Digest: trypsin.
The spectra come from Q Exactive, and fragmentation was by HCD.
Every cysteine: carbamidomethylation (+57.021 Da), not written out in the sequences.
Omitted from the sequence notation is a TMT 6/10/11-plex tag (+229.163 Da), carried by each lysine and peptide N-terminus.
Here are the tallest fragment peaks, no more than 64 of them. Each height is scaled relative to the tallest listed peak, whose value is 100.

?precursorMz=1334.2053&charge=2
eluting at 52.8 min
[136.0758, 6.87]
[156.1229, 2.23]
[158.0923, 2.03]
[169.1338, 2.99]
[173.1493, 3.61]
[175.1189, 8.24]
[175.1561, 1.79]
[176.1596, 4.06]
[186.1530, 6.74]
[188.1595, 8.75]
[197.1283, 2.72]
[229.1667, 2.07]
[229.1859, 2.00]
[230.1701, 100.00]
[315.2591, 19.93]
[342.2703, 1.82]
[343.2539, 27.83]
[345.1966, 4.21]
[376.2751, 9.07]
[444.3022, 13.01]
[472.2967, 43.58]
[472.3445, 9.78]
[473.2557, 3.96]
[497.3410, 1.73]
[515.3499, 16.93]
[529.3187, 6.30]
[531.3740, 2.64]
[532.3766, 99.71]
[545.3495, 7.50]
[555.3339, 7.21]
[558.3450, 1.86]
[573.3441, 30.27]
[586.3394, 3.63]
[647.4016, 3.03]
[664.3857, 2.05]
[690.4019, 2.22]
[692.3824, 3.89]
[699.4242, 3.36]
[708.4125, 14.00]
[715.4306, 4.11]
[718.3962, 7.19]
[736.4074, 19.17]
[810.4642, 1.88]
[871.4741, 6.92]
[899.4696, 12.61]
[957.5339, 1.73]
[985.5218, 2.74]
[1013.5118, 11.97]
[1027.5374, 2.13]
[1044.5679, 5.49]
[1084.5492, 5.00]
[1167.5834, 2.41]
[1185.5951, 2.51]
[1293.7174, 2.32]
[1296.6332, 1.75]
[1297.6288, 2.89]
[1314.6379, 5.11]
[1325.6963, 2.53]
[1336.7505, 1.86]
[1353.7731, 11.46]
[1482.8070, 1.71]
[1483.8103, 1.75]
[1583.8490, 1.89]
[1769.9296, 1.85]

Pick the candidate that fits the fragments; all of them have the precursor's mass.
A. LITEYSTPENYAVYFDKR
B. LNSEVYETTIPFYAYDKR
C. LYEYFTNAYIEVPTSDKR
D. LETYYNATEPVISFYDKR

Answer D: LETYYNATEPVISFYDKR.

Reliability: 0.99
Peak identities: 175.1189 (y1) | 532.3766 (y2) | 647.4016 (y3) | 810.4642 (y4) | 957.5339 (y5) | 1044.5679 (y6) | 1353.7731 (y9) | 1482.8070 (y10) | 1583.8490 (y11) | 343.2539 (b1) | 472.2967 (b2) | 573.3441 (b3) | 736.4074 (b4) | 899.4696 (b5) | 1013.5118 (b6) | 1084.5492 (b7) | 1185.5951 (b8) | 1314.6379 (b9) | 158.0923 (y1-NH3) | 515.3499 (y2-NH3) | 1027.5374 (y6-NH3) | 1336.7505 (y9-NH3) | 555.3339 (b3-H2O) | 718.3962 (b4-H2O) | 1167.5834 (b8-H2O) | 1296.6332 (b9-H2O) | 315.2591 (a1) | 444.3022 (a2) | 545.3495 (a3) | 708.4125 (a4) | 871.4741 (a5) | 985.5218 (a6) | 1325.6963 (prec-NH3++) | 169.1338 (int PV-CO) | 197.1283 (int PV) | 136.0758 (Imm-Y) | 230.1701 (whole tag) | 1483.8103 (y10 iso1)